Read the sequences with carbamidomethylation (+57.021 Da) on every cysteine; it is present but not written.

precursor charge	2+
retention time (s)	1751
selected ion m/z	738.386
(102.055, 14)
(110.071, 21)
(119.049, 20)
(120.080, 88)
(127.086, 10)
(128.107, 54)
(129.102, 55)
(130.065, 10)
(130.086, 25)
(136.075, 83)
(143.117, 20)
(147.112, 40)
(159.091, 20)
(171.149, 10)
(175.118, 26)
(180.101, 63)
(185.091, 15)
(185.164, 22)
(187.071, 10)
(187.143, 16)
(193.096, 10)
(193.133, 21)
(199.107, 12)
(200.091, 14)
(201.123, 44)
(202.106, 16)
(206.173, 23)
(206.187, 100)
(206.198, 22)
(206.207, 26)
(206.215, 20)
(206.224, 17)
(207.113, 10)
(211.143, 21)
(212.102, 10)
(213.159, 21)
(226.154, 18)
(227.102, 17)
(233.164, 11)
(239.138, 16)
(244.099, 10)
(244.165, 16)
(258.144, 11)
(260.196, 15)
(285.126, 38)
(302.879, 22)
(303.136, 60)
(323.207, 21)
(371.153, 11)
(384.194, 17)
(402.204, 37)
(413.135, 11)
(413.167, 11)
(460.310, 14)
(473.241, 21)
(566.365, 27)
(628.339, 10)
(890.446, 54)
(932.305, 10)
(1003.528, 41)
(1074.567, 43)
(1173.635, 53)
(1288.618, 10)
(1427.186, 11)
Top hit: (ac)-IM(ox)VALGEEDLSIK
Match confidence: leaning
Alternatives: none
Labelled peaks: 303.136 b2+; 129.102 y1-H2O+; 890.446 y8+; 128.107 a1+; 1173.635 y11+; 1074.567 y10+; 1003.528 y9+; 147.112 y1+; 285.126 b2-H2O+; 402.204 b3+; 130.086 y1-NH3+; 473.241 b4+; 384.194 b3-H2O+; 239.138 b2-CH4SO+; 260.196 y2+; 102.055 imm. E; 460.310 y4+

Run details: Species: Mus musculus. The sample: genotype: wild type; treatment: anti-MCCA antibody pull-down. The enzyme used for digestion was trypsin. Spectra were recorded on Q Exactive using HCD fragmentation.